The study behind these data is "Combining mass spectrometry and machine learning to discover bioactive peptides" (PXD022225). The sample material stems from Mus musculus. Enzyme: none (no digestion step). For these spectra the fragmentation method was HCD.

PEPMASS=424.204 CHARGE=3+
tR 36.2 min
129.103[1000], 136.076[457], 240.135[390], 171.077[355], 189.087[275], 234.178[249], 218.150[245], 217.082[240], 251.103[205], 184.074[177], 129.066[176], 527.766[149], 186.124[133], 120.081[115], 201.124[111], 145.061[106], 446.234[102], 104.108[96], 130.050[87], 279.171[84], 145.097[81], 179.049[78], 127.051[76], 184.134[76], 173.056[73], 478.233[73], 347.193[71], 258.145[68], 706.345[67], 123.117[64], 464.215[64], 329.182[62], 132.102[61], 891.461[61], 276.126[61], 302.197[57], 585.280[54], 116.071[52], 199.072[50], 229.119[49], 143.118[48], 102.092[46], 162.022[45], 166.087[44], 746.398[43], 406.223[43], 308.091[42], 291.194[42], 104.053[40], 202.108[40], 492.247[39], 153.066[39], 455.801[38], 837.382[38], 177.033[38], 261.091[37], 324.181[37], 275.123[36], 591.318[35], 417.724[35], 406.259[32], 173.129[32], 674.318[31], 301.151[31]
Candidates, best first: {"TDYGKDLMEKA": "almost certain, 99%"}
Mods: none
Chemical formula: C54H87N13O20S
Calculated monoisotopic mass: 1269.5911 Da
Backbone bonds with an ion: 9 of 10
Protein match: Apolipoprotein A-II (Apoa2, P09813)
Taxon: Mus musculus
Observed mass: 1269.590 Da
Explained peaks: [(218.150, "y2"), (347.193, "y3"), (478.233, "y4"), (591.318, "y5"), (706.345, "y6"), (417.724, "y7++"), (891.461, "y8"), (446.234, "y8++"), (527.766, "y9++"), (585.280, "y10++"), (217.082, "b2"), (201.124, "y2-NH3"), (329.182, "y3-H2O"), (199.072, "b2-H2O"), (189.087, "a2"), (301.151, "int GKD"), (464.215, "int DYGK"), (104.053, "imm(M)"), (136.076, "imm(Y)")]